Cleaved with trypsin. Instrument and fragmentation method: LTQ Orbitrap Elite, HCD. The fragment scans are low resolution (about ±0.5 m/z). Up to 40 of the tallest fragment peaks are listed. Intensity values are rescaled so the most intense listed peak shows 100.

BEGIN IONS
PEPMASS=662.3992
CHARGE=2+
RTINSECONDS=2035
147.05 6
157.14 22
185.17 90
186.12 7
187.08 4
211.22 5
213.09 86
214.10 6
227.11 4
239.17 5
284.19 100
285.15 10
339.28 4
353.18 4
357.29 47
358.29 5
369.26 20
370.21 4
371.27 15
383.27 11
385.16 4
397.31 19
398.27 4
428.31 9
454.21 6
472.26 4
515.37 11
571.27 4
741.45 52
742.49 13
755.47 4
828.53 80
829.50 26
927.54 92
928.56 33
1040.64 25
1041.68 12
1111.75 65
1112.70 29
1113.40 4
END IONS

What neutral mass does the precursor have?
1322.784 Da, calculated as (m/z − 1.00728) × 2.

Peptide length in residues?
Residue count: 13.

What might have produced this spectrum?
1) LVAIVSPESAPIK (0.99)

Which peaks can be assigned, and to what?
ion	m/z
b3	284.19
y9	927.54
a2	185.17
b2	213.09
y8	828.53
y11	1111.75
y7	741.45
y3	357.29
y9 M+1	928.56
y11 M+1	1112.70
y8 M+1	829.50
y10	1040.64
a4	369.26
b4	397.31
y7²⁺	371.27
y7 M+1	742.49
y10 M+1	1041.68
y5	515.37
y4	428.31
y1	147.05
y3 M+1	358.29
b4 M+1	398.27
y3-H2O	339.28

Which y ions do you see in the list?
y1, y3, y4, y5, y7, y8, y9, y10 and y11.

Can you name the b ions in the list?
b2, b3 and b4.